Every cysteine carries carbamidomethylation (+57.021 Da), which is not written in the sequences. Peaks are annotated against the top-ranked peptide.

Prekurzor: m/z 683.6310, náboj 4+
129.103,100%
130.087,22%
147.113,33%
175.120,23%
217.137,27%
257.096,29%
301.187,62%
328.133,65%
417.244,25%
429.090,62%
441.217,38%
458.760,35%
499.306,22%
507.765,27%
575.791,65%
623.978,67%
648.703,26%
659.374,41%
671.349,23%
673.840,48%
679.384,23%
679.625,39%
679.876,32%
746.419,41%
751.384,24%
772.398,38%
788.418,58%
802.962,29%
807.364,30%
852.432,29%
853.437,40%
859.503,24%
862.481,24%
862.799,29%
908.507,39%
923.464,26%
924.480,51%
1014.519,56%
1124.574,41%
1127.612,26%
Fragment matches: 129.103 y(1)-H2O | 130.087 y(1)-NH3 | 147.113 y(1) | 417.244 y(4) | 458.760 y(8)++ | 507.765 b(9)++ | 648.703 b(17)+++ | 659.374 y(6) | 671.349 b(6) | 679.384 parent-NH3++++ | 746.419 y(13)++ | 772.398 b(7) | 788.418 y(7) | 802.962 y(14)++ | 859.503 y(15)++ | 862.481 b(23)+++ | 908.507 b(16)++ | 1014.519 b(9) | 1127.612 b(10)
Interpretation: NARDTLTLEILKSTMKKELEAAQK
Assignment confidence: fairly confident, 90%
Also possible: none
Elemental formula: C117H207N33O39S
Theoretical neutral mass: 2730.4950 Da
Error: -0.0 ppm
Bond coverage: 10 of 23
Species: Homo sapiens
Residues the ladder does not order: N1-L6, L8-E9, K12-K16, L19-E20, A21-Q23

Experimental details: Organism: Homo sapiens. Protein cleavage by trypsin. The technique used to fragment the peptides was HCD.